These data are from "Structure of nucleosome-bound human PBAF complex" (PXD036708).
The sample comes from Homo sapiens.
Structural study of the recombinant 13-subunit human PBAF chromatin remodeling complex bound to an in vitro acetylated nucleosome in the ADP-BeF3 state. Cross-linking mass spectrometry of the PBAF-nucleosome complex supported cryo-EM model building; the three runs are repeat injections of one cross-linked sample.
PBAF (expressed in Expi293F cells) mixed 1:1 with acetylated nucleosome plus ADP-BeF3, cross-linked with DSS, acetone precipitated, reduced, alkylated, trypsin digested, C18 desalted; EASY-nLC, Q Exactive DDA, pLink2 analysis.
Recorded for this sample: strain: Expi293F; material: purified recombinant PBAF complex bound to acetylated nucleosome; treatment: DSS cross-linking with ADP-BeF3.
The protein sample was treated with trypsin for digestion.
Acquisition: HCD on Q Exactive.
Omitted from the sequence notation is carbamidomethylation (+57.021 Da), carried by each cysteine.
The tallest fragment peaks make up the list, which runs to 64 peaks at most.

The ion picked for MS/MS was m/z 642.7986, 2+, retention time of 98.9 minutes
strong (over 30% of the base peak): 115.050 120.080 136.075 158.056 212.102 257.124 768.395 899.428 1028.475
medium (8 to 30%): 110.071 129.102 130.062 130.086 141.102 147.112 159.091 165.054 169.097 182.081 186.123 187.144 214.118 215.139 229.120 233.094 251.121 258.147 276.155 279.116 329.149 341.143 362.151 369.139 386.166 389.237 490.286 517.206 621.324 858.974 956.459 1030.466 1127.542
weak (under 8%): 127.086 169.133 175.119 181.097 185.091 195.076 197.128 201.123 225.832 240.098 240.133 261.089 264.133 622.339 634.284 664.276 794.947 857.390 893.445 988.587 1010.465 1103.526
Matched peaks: imm F 120.080, y1-18 129.102, a1 130.062, y1-17 130.086, y1 147.112, b1 158.056, internal TI-28 187.144, internal TI-18 197.128, internal VE-28 201.123, internal TI 215.139, internal VE 229.120, internal MT 233.094, b2-17 240.098, internal MF-28 251.121, b2 257.124, y2-18 258.147, internal EM 261.089, y2 276.155, internal MF 279.116, b3-17 369.139, b3 386.166, y3 389.237, y4 490.286, b4 517.206, y5 621.324, p-17^2 634.284, b5 664.276, y6 768.395, y7 899.428, y8-18 1010.465, y8 1028.475, y9 1127.542
Match: (+43.01)-NVEMFMTIEK (0.85); none of these (0.15)
PTMs: carbamylation on the N-terminus
Formula: C55H89N13O18S2
Calculated mass: 1283.5890 Da
Backbone bonds with an ion: 9 of 9
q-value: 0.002
Order not shown by the fragments: none